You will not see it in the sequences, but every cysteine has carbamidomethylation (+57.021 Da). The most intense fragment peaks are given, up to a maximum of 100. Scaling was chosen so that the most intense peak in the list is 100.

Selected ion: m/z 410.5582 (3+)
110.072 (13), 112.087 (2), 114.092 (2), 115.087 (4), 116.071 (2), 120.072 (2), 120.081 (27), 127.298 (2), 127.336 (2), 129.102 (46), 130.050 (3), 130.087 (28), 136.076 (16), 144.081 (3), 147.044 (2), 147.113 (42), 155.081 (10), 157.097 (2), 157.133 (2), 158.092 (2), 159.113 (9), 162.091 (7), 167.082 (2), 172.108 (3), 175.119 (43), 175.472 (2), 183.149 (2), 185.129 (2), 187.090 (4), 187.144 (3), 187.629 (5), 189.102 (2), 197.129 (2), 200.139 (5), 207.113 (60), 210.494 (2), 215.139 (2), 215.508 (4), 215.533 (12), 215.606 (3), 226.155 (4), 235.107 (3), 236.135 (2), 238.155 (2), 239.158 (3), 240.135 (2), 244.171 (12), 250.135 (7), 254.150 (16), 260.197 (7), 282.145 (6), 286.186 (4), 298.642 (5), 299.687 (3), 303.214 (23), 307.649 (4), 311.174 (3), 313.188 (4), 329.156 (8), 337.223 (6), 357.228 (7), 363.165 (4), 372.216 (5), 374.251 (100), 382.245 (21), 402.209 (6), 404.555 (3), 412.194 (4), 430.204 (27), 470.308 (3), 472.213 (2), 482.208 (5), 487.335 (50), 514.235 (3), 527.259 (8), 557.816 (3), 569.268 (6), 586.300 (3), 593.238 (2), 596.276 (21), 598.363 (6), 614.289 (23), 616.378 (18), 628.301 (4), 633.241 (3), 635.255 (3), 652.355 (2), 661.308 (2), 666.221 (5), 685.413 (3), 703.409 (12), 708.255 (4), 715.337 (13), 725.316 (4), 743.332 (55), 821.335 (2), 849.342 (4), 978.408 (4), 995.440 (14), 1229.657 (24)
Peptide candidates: {"DGRTPSEIAKR": "99%"}
Precursor error: +0.3 ppm
Bond coverage: 9 of 10
Taxon: Mus musculus
Observed mass: 1228.653 Da
Residues whose order the peaks leave open: G2-R3
Annotated peaks: 175.119 -> y1; 303.214 -> y2; 374.251 -> y3; 187.629 -> y3++; 487.335 -> y4; 244.171 -> y4++; 616.378 -> y5; 703.409 -> y6; 557.816 -> y10++; 372.216 -> y10+++; 329.156 -> b3; 430.204 -> b4; 215.606 -> b4++; 527.259 -> b5; 614.289 -> b6; 307.649 -> b6++; 743.332 -> b7; 158.092 -> y1-NH3; 286.186 -> y2-NH3; 357.228 -> y3-NH3; 470.308 -> y4-NH3; 598.363 -> y5-H2O; 299.687 -> y5-H2O++; 412.194 -> b4-H2O; 596.276 -> b6-H2O; 298.642 -> b6-H2O++; 725.316 -> b7-H2O; 363.165 -> b7-H2O++; 402.209 -> a4; 715.337 -> a7; 404.555 -> p-H2O+++; 1229.657 -> p; 157.133 -> internal IA-CO; 185.129 -> internal IA; 200.139 -> internal AK; 112.087 -> R-NH3 immonium

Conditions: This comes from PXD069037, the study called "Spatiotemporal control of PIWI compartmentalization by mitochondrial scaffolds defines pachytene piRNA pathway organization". Species: Mus musculus. The study asks how the mitochondrial scaffold protein ASZ1 organises pachytene piRNA biogenesis. ASZ1 was immunoprecipitated from adult wild-type mouse testes, with rabbit IgG as the control, and co-purifying proteins were identified by mass spectrometry. Sample conditions: material: testis; genotype: wild type; time: adult; extract: immunoprecipitate. Proteins were subjected to digestion with trypsin. Instrument of acquisition: Q Exactive. Where isotope peaks gave a fragment's charge, it was converted to its singly charged m/z.